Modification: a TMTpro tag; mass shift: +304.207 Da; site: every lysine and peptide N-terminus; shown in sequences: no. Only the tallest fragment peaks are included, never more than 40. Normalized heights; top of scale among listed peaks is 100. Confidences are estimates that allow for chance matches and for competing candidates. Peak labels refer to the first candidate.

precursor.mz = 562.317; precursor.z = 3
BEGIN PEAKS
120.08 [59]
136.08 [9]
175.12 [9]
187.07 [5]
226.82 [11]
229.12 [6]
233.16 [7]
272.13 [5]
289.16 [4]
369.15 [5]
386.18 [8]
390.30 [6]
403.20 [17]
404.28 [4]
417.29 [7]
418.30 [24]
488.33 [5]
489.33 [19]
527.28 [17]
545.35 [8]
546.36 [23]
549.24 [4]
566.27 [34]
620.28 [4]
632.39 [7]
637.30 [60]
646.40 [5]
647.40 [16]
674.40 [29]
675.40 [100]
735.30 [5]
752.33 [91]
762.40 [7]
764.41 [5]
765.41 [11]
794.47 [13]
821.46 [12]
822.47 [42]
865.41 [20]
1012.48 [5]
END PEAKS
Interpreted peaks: y1 +R (175.12) | y8 2+ (527.28) | b1 +V (404.28) | b3 +LD (632.39) | imm. F (120.08)
Top candidate: VLDFEEGRFLR, 0.90
Elemental formula: C71[13C]7H122N18[15N]2O21
Intensity explained: 13%
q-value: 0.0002
Precursor neutral mass: 1683.929 Da
Order not fixed by the main ion series: L2-D3, F4-L10
Further peaks fit a co-eluting peptide: LAGEFLDAYNNR (3+), giving y2 (289.16) | y3 (403.20) | b2 (489.33) | b3 (546.36) | y4 (566.27) | y5 (637.30) | b4 (675.40) | y6 (752.33) | b5 (822.47) | y7 (865.41) | y8 (1012.48)

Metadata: Digestion: trypsin. Mass spectrometer used: Orbitrap Fusion Lumos.